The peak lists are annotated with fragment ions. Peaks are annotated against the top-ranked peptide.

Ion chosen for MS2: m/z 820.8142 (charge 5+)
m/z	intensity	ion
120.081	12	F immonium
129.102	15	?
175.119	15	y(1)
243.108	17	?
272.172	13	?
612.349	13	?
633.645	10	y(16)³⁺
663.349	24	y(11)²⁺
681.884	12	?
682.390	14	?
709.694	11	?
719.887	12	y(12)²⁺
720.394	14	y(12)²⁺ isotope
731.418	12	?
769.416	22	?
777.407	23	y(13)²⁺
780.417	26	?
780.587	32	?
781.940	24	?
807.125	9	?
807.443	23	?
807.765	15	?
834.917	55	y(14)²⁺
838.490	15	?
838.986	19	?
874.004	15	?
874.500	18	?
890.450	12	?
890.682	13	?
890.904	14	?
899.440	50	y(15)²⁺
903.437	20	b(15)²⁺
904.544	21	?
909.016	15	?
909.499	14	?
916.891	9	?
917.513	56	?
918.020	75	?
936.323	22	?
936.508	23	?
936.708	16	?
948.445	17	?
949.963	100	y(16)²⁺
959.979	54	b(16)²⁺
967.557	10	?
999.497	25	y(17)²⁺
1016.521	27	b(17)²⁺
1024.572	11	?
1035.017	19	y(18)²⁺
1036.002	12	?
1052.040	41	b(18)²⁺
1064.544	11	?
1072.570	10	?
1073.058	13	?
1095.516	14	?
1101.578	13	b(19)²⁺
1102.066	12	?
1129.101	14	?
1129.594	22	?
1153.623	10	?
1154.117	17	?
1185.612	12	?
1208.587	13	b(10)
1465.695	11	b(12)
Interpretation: KGLDFEEEFLQEKPDILAVTEDDLYSDIKKELCAR
P(correct): 0.90
Precursor error: -0.0 ppm
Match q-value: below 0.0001

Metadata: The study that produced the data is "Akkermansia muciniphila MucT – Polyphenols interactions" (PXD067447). Taxon: Akkermansia muciniphila ATCC BAA-835. Sample conditions: strain: MucT (ATCC BAA-835); material: cells; medium: basal medium; treatment: vehicle control; time: 12 h. The protease here was trypsin. The instrument was Orbitrap Exploris 480, and the fragmentation method was HCD.